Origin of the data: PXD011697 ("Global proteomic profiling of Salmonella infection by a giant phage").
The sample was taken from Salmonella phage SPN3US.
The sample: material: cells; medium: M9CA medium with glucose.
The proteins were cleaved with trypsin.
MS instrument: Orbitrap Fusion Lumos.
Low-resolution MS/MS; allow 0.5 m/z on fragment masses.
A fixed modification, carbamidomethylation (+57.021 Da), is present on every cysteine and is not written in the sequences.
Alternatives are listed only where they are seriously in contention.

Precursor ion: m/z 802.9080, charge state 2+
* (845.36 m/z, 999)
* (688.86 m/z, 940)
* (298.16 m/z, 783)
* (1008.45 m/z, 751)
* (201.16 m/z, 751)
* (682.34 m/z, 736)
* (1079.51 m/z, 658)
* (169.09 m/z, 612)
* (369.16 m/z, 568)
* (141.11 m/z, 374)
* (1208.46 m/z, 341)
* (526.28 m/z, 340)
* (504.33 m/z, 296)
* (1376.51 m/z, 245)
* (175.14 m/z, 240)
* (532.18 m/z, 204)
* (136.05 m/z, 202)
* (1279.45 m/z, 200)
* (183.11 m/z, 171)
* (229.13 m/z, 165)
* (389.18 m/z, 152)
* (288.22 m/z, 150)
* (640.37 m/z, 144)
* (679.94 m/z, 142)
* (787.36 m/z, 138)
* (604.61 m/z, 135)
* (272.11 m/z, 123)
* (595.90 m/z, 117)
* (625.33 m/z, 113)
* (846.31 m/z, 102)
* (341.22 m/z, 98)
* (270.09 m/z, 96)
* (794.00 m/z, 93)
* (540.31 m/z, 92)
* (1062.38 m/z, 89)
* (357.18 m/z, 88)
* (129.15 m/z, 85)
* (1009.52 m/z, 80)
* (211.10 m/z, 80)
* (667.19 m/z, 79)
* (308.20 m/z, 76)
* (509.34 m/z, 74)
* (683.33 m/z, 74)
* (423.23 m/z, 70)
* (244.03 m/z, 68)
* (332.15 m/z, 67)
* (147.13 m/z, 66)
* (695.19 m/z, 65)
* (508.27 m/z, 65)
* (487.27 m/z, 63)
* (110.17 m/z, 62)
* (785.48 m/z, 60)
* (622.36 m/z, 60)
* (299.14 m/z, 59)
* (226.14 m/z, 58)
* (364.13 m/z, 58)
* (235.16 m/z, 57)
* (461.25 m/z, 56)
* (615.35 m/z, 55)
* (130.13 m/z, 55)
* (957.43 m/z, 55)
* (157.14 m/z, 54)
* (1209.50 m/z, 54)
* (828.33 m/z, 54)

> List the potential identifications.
{"EVPAEAYYGVHTLR": 0.99}

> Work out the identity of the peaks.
{"175.14": "y1+ +R", "288.22": "y2+ +L", "389.18": "y3+ +T", "625.33": "y5+ +VH", "682.34": "y6+ +G", "845.36": "y7+ +Y", "423.23": "y7++", "1008.45": "y8+ +Y", "1079.51": "y9+ +A", "540.31": "y9++", "1208.46": "y10+ +E", "604.61": "y10++", "1279.45": "y11+ +A", "640.37": "y11++", "1376.51": "y12+ +P", "688.86": "y12++", "229.13": "b2+ +EV", "157.14": "y1-H2O+", "270.09": "y2-H2O+", "828.33": "y7-NH3+", "595.90": "y10-H2O++", "679.94": "y12-H2O++", "211.10": "b2-H2O+", "308.20": "b3-H2O+", "201.16": "a2+", "298.16": "a3+", "369.16": "a4+", "526.28": "y4+ or b5+", "1062.38": "y9-NH3+ or b10-NH3+", "794.00": "precursor-H2O++", "110.17": "imm H", "136.05": "imm Y", "683.33": "y6+ M+1", "846.31": "y7+ M+1", "1009.52": "y8+ M+1", "1209.50": "y10+ M+1"}

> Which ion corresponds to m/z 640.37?
The identity of the m/z 640.37 peak is y11++: the last 11 residues (AEAYYGVHTLR), charge 2+.

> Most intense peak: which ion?
The ion at m/z 845.36 is y7+, corresponding to the last 7 residues (YGVHTLR), charge 1+.